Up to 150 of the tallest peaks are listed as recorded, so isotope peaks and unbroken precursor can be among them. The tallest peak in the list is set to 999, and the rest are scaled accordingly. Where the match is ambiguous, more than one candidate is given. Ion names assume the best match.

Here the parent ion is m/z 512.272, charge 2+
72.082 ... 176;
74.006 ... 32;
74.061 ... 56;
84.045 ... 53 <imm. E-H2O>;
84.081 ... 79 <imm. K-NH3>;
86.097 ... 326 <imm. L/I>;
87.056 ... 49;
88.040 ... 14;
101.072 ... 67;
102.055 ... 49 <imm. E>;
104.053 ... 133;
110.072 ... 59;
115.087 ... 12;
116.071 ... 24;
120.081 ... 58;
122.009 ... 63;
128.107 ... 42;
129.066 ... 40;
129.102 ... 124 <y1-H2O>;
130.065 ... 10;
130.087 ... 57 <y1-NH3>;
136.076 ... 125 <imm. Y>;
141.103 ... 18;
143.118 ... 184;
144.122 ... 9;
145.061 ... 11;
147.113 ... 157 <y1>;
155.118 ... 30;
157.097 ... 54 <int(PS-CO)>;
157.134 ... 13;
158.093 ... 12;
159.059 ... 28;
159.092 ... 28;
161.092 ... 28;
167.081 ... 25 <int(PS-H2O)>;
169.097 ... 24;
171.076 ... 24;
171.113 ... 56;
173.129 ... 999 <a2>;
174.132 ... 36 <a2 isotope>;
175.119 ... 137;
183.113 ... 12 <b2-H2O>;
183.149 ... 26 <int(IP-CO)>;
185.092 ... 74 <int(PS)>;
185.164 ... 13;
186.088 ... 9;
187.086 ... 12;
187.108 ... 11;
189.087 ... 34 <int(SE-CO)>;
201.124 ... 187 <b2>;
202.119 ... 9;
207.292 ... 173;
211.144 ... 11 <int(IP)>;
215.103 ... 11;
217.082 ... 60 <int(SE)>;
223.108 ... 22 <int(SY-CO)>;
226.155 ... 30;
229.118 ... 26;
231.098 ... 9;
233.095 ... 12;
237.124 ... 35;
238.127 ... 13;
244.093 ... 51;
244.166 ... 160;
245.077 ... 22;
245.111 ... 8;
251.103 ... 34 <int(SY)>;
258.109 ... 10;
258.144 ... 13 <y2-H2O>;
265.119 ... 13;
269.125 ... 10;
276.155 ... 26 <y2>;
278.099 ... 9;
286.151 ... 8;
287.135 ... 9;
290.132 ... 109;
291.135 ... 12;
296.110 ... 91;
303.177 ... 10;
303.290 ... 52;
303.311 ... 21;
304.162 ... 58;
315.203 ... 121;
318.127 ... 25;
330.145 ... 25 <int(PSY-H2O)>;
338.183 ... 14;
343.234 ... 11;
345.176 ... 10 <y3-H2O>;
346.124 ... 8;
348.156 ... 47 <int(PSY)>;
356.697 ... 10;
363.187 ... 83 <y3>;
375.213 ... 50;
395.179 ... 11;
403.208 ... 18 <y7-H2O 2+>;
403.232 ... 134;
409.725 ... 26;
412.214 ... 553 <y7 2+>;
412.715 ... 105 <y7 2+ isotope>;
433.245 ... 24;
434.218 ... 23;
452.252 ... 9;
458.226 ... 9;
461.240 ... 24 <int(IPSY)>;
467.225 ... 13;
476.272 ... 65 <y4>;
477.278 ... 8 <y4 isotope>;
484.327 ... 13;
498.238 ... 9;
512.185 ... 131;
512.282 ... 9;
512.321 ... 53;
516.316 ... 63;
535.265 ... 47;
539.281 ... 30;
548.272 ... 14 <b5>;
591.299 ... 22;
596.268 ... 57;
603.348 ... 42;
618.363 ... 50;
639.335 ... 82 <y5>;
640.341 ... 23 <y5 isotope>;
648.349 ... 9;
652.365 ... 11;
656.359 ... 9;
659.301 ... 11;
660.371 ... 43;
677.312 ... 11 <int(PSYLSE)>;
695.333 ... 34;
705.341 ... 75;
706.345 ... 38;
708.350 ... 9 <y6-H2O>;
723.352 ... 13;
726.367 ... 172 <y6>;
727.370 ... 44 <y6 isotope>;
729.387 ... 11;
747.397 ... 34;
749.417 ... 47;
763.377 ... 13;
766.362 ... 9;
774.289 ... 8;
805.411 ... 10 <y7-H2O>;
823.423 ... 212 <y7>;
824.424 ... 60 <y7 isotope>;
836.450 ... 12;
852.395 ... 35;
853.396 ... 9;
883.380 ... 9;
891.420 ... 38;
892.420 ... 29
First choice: SIPSYLSEK
Estimated confidence: secure, 99%
Mods: none
Molecular formula: C46H74N10O16
Calculated monoisotopic mass: 1022.5284 Da
Share of listed intensity explained: 51%
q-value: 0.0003
From protein: Ankyrin repeat domain-containing protein 11 (Ankrd11, E9Q4F7)
Stretches of unproven order: S1-I2

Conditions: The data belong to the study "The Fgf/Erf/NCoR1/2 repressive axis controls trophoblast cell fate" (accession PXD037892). Source species: Mus musculus. Anti-FLAG M2 co-immunoprecipitation from nuclear extracts of Tbl1x-3xFlag trophoblast stem cells; on-bead trypsin/LysC digestion; nano RSLC coupled to Orbitrap Fusion Lumos or Q Exactive HF. Cleaved with trypsin. Spectra were acquired by HCD fragmentation.